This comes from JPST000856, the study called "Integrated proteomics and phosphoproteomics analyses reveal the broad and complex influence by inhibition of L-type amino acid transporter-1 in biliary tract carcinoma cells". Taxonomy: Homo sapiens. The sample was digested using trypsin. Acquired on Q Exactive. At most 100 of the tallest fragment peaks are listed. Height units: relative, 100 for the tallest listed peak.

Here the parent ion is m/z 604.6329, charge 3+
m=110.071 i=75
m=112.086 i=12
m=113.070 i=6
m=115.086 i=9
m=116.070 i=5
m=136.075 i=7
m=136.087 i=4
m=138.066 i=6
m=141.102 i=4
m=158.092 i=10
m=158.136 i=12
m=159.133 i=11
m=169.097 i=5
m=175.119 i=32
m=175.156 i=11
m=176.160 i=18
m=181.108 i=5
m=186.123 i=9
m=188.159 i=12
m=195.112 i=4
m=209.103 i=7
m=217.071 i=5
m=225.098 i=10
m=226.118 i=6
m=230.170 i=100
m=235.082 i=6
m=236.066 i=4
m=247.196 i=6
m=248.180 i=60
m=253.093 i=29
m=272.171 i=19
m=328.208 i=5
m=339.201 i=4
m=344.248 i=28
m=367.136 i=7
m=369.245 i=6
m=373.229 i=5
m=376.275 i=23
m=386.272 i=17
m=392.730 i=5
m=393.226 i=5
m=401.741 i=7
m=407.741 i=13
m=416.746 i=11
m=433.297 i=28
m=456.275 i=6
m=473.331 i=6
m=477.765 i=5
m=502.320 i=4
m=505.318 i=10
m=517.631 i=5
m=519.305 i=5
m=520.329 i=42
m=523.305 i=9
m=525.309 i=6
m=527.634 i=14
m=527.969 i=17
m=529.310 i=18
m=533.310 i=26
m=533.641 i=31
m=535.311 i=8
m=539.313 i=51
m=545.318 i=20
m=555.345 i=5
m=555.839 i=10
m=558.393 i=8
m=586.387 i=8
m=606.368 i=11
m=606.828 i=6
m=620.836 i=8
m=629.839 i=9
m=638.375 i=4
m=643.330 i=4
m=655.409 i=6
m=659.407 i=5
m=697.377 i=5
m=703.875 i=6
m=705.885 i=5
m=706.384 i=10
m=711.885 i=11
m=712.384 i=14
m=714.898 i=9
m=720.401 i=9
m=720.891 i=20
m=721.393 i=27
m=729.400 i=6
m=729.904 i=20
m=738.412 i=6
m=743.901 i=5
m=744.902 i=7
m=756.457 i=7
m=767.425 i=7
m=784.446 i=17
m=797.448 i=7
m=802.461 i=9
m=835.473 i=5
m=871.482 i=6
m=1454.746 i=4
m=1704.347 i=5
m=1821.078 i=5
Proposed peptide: (tmt)-RSIS(ph)ESS(ph)RSGK(tmt)
Certainty: fair
Also possible: (tmt)-RSIS(ph)ESSRS(ph)GK(tmt) [speculative]
Protein's organism: Homo sapiens
Peak labels (first sequence): Imm-R-NH3 (112.09); cleaved tag (230.17); b4-H3PO4^2 (328.21); y5-H3PO4^2 (373.23); y1 (376.28); b1 (386.27); b5-H3PO4^2 (392.73); y6-H3PO4^2 (416.75); y2 (433.30); b2-NH3 (456.28); y3-H2O (502.32); y3 (520.33); a3 (558.39); b3 (586.39); b4-H3PO4 (655.41); y4-NH3 (659.41); b5-H3PO4 (784.45); b6-H3PO4 (871.48)